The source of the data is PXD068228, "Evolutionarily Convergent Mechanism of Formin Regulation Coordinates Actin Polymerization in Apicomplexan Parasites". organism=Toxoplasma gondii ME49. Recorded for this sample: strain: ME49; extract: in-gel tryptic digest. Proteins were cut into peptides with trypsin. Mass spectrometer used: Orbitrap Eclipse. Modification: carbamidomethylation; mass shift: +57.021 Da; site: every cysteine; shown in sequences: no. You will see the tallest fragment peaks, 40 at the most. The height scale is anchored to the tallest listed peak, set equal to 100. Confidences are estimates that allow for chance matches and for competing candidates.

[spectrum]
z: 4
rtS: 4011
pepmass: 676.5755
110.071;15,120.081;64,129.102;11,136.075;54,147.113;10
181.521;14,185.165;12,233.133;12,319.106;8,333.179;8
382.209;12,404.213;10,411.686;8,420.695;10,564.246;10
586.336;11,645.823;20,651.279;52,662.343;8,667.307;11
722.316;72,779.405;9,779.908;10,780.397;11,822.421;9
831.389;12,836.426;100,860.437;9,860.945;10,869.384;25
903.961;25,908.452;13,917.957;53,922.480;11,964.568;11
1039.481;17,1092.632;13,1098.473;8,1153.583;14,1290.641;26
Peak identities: immonium H at 110.071, immonium F at 120.081, y1-H2O at 129.102, immonium Y at 136.075, y1 at 147.113, int. ASC at 319.106, y3 at 333.179, int. PLGN at 382.209, y4 at 404.213, b7-H2O++ at 411.686, b7++ at 420.695, y5 at 564.246, b11++ at 645.823, y6 at 651.279, b6-H2O at 662.343, y7 at 722.316, b14++ at 779.405, b14++ M+1 at 779.908, b15++ at 836.426, y8 at 869.384, b16++ at 917.957, b10 at 1153.583, b11 at 1290.641
Top hit: HRGEVTCLSLHPLGNYFASCAADK
Chance of being right: 0.99
Modifications: only the fixed ones; Chemical formula: C116H179N35O36S2; Theoretical neutral mass: 2702.2693 Da; Mass error: +1.3 ppm; Share of listed intensity explained: 74%; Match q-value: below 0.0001; Protein match: Pre-mRNA-processing factor 19 (TGME49_320210, A0A125YIX7); Protein's organism: Toxoplasma gondii; Residues the ladder does not order: H1-C7, L8-L10, P12-G14, A22-D23